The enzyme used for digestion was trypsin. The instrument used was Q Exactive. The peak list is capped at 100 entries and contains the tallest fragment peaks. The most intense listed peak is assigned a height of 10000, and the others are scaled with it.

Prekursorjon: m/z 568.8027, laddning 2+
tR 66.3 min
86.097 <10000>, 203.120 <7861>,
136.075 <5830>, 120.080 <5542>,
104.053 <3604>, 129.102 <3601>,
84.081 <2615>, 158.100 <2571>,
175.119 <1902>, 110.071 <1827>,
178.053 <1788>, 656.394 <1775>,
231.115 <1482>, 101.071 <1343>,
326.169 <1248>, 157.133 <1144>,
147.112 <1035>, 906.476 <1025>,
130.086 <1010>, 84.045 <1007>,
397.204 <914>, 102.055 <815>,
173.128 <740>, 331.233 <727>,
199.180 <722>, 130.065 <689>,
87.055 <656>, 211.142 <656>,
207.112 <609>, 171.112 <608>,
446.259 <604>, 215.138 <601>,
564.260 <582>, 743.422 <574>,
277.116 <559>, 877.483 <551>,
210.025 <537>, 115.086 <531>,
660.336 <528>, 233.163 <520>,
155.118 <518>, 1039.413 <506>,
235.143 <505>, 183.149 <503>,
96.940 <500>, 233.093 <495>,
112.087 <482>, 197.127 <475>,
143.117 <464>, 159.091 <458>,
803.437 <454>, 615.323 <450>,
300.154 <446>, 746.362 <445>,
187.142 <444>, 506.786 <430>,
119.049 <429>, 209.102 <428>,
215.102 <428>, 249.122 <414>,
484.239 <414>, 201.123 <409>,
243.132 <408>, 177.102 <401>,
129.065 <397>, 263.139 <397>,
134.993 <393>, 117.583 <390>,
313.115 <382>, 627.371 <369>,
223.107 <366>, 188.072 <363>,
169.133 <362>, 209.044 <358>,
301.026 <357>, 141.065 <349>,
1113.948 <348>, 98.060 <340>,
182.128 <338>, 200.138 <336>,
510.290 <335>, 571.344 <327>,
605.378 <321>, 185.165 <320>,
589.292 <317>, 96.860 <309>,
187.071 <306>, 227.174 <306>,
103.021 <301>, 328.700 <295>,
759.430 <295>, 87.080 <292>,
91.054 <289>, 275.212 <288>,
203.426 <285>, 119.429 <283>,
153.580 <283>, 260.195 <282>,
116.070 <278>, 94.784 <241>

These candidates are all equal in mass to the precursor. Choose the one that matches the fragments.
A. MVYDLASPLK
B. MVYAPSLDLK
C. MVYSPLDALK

MVYSPLDALK, option C. Matched b and y ions per candidate: 5 for A, 5 for B and 9 for C.

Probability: 99%
Interpreted peaks: 147.112 -> y1, 260.195 -> y2, 331.233 -> y3, 446.259 -> y4, 656.394 -> y6, 328.700 -> y6^2+, 743.422 -> y7, 906.476 -> y8, 231.115 -> b2, 129.102 -> y1-H2O, 130.086 -> y1-NH3, 203.120 -> a2, 300.154 -> int(LDA), 326.169 -> int(PLD), 397.204 -> int(PLDA), 510.290 -> int(PLDAL), 84.081 -> imm(K-NH3), 86.097 -> imm(L/I), 104.053 -> imm(M), 136.075 -> imm(Y)